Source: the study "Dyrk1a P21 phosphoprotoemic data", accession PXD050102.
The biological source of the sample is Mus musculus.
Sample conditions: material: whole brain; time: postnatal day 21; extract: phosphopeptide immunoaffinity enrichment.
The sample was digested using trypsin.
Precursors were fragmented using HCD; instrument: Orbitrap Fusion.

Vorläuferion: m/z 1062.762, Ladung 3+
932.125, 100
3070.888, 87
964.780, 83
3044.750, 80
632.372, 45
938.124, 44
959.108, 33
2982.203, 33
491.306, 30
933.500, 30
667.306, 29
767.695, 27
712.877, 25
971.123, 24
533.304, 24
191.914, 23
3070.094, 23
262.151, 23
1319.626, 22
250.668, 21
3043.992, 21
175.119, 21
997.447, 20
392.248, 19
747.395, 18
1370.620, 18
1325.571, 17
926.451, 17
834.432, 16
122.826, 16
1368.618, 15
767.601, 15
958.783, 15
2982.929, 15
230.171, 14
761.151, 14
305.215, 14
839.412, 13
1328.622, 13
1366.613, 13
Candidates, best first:
- (+304.21)-SC(+57.02)DNAS(+79.97)AK(+304.21)S(+79.97)S(+79.97)DS(+79.97)DVSDVSAISR - 75%
Observed mass: 3185.264 Da
Ion assignments: 175.119 y1+, 262.151 y2+, 305.215 intact tag, 392.248 b1+, 533.304 y5+, 632.372 y6+, 667.306 b3+, 712.877 b8-H3PO4++, 747.395 y7+, 834.432 y8+, 933.500 y9+